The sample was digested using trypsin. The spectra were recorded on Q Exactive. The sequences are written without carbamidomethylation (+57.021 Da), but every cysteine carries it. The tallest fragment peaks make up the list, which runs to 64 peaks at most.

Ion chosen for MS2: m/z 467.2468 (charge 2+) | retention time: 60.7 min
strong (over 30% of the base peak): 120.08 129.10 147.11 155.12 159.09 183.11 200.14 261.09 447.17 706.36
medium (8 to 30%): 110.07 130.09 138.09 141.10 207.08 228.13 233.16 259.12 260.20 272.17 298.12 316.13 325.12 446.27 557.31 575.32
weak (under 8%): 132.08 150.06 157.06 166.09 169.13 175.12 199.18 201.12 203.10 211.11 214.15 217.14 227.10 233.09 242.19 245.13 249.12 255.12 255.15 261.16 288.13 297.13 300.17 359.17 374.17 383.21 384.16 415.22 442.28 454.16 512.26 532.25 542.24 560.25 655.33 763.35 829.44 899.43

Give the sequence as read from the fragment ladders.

Neutral mass 932.479 Da (precursor m/z 467.2468, 2+).

From the C-terminus, the y series, with water plus one proton (19.018) as its origin:
y1 147.11: +128.09 = K
y2 260.20: +113.09 = L/I
y3 446.27: +186.07 = W
y4 575.32: +129.05 = E
y5 706.36: +131.04 = M
From the last y ion to the whole peptide (MH+): 227.13 = perhaps A + R, or L/I + N, or Q + V (order unknown)

Starting from a proton (1.007), the b series reads from the N-terminus:
b2 228.13: +227.12 = perhaps A + R, or L/I + N, or Q + V (order unknown)
b3 359.17: +131.04 = M

These steps get as far as [227.12]MEWLK, leaving the gaps open. L = Leu or Ile.

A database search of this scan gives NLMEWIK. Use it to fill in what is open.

The gap of 227.12 is NL, calculated 227.127.
Calculated mass 932.479 Da; observed 932.479 Da.

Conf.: 99%
Ions assigned:
ion	m/z
y1-18	129.10
y1-17	130.09
y1	147.11
imm(W)	159.09
a2	200.14
b2-17	211.11
internal-LM-28	217.14
b2	228.13
internal-ME-28	233.09
y2-18	242.19
internal-LM	245.13
y2	260.20
internal-ME	261.09
internal-WI-28	272.17
internal-EW-28	288.13
internal-EW-18	298.12
internal-WI	300.17
internal-EW	316.13
b3	359.17
internal-LME	374.17
y3	446.27
internal-MEW	447.17
y4-18	557.31
internal-LMEW	560.25
y4	575.32
y5	706.36